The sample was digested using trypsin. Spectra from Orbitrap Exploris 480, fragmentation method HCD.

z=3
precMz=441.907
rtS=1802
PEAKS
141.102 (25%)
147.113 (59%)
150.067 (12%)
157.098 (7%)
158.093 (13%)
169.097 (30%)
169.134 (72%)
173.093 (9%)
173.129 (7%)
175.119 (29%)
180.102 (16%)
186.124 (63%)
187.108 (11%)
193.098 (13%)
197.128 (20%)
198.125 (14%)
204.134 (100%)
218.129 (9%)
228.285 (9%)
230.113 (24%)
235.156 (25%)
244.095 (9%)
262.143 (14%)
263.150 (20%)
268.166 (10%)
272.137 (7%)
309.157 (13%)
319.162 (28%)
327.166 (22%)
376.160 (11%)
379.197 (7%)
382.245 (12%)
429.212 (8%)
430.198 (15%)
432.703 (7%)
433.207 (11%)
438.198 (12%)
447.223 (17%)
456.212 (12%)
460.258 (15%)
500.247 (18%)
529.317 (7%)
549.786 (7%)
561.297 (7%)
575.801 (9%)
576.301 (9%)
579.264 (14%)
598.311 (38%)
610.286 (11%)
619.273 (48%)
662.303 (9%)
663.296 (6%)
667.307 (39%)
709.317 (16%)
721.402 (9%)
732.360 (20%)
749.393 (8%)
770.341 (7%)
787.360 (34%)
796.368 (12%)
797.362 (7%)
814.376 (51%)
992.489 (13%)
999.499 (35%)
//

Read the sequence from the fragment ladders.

The precursor m/z of 441.907 at charge 3+ translates to a neutral mass of 1322.699 Da.

y-ion ladder, read starting at the C-terminus, from H2O plus a proton (19.018):
y1 147.113: +128.095 = K
y2 204.134: +57.021 = G
y3 319.162: +115.028 = D
y4 447.223: +128.061 = Q
y5 610.286: +163.063 = Y
y6 667.307: +57.021 = G
y7 814.376: +147.069 = F
y8 999.499: +185.123 = K(+57.02)
Gap between the last y ion and the whole peptide (MH+): 324.21 = a gap, not read here

From these steps alone: <324.21>K(+57.02)FGYQDGK.

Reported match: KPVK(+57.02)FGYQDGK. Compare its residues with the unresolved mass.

Gap 324.21 -> KPV (324.216)
Calculated mass 1322.698 Da; observed 1322.699 Da.

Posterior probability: 85%
Annotation:
mz,ion
147.11,y1
204.13,y2
319.16,y3
447.22,y4
610.29,y5
667.31,y6
814.38,y7
999.50,y8
500.25,y8^2+
549.79,y9^2+
598.31,y10^2+
186.12,y2-H2O
187.11,y2-NH3
429.21,y4-H2O
430.20,y4-NH3
796.37,y7-H2O
382.25,int. PVK(+57.02)
529.32,int. PVK(+57.02)F